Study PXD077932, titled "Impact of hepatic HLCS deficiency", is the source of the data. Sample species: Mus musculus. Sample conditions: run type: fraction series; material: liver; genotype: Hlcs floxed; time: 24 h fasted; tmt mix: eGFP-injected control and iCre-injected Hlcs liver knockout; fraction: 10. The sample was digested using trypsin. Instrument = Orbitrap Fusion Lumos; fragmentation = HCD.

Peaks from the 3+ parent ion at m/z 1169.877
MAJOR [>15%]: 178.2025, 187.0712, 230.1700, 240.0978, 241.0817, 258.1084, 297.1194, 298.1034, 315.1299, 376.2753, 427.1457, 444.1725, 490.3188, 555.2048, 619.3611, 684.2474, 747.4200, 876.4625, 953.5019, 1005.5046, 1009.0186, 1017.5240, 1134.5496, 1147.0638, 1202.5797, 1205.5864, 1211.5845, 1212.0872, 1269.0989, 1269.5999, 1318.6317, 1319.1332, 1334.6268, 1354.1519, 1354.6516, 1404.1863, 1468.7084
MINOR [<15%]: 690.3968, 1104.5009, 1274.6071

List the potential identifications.
- EEGEQEVAVDEGSDENK(+229.16)VEAEEEGAENK(+229.16), probability 99%

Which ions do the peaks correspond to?
y1 at 376.2753, y2 at 490.3188, y3 at 619.3611, y4 at 690.3968, y5 at 747.4200, y6 at 876.4625, y7 at 1005.5046, y8 at 1134.5496, y9 at 1205.5864, y10 at 1334.6268, y14^2 at 1017.5240, y17^2 at 1147.0638, y18^2 at 1211.5845, y19^2 at 1269.0989, y20^2 at 1318.6317, y21^2 at 1354.1519, y14-NH3^2 at 1009.0186, y18-H2O^2 at 1202.5797, b2-H2O at 241.0817, b3-H2O at 298.1034, b4-H2O at 427.1457, b5-H2O at 555.2048, b6-H2O at 684.2474, int. EG at 187.0712, int. EQ-H2O at 240.0978, int. EQ at 258.1084, int. GEQ-H2O at 297.1194, int. GEQ at 315.1299, int. EGEQ at 444.1725, whole tag at 230.1700, y18^2 13C at 1212.0872, y19^2 13C at 1269.5999, y20^2 13C at 1319.1332, y21^2 13C at 1354.6516

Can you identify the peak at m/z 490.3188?
At m/z 490.3188 the ion is y2, which denotes the last 2 residues (NK), charge 1+.

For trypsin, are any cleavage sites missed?
Missed cleavage count: 1; located after K17.

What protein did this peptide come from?
High mobility group nucleosome-binding domain-containing protein 5 (Hmgn5, Q9JL35), residues 364 to 391.

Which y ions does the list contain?
y1, y2, y3, y4, y5, y6, y7, y8, y9, y10, y14, y17, y18, y19, y20 and y21.